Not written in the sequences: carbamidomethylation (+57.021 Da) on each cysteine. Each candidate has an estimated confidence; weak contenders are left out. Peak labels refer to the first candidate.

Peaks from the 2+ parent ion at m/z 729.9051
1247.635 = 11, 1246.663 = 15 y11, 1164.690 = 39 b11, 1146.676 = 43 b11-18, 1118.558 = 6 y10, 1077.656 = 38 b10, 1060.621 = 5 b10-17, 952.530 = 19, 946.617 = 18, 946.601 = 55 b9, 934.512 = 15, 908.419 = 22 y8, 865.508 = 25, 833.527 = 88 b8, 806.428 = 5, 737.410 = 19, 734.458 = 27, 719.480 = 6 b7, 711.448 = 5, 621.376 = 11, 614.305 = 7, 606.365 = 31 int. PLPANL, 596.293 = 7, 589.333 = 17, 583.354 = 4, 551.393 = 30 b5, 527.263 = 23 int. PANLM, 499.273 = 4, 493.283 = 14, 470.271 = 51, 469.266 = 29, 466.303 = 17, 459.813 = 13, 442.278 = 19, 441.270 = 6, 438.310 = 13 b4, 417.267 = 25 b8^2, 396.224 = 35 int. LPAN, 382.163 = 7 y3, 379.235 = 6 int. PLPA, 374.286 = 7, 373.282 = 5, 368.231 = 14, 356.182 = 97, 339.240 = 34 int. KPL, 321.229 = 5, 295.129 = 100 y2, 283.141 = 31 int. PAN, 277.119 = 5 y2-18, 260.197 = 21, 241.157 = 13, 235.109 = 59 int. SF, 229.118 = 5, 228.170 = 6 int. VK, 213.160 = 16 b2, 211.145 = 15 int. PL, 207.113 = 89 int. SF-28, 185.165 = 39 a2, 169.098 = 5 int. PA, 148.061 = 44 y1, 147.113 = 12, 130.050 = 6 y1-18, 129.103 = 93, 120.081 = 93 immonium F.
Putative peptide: IVKPLPANLMSFE
Probability correct: 0.99
PTMs: none | Calculated monoisotopic mass: 1457.7952 Da | Mass error: +0.3 ppm | Intensity explained: 63% | Backbone bonds with an ion: 10 of 12 | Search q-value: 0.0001

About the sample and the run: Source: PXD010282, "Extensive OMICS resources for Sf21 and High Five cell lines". The study covers Spodoptera frugiperda and Trichoplusia ni. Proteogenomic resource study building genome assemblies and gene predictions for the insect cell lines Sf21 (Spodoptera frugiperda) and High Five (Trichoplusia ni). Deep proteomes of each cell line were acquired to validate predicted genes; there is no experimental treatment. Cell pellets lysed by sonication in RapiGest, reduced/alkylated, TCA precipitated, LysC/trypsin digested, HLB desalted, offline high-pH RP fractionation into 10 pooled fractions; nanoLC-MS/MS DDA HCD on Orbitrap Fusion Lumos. Sample conditions: strain: High Five; material: cells; extract: tryptic peptides, high pH reversed-phase prefractionated; method: MaxQuant Andromeda peak list, HCD FTMS. Protease used: trypsin. The peak lists were processed by MaxQuant, which moves fragments of known charge to their 1+ m/z.